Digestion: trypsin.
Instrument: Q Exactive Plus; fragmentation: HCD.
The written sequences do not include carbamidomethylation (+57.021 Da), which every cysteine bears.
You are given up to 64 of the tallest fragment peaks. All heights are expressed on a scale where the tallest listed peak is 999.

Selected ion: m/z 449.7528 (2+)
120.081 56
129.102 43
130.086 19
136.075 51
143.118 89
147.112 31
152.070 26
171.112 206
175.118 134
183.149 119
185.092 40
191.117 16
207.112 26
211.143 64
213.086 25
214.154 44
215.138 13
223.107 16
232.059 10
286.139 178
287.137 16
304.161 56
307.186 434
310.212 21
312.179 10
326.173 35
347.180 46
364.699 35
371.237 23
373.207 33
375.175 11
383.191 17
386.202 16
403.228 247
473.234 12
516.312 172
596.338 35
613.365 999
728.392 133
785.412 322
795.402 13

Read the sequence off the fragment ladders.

Neutral mass 897.491 Da (precursor m/z 449.7528, 2+).

y ions read from the C-terminal end; the starting point is water plus a proton (19.018):
y1 175.118: +156.100 = R
y2 304.161: +129.043 = E
y3 403.228: +99.067 = V
y4 516.312: +113.084 = L/I
y5 613.365: +97.053 = P
y6 728.392: +115.027 = D
y7 785.412: +57.020 = G
Going from the last y ion to the whole peptide (MH+): 113.09 = L/I

b series, read from the N-terminus, starting from a proton (1.007):
b2 171.112: +170.105 = a gap that could be A + V, or G + L/I
b3 286.139: +115.027 = D
b4 383.191: +97.052 = P

The spectrum matches LGDPIVER, whose calculated mass is 897.492 Da. Note that the steps do not separate L from I.

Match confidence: 0.99
Ions assigned:
143.118 a2
171.112 b2
175.118 y1
183.149 int. PI-CO
185.092 int. DP-CO
211.143 int. PI
213.086 int. DP
286.139 b3
287.137 y2-NH3
304.161 y2
307.186 y5^2
310.212 int. PIV
364.699 y6^2
383.191 b4
386.202 y3-NH3
403.228 y3
516.312 y4
596.338 y5-NH3
613.365 y5
728.392 y6
785.412 y7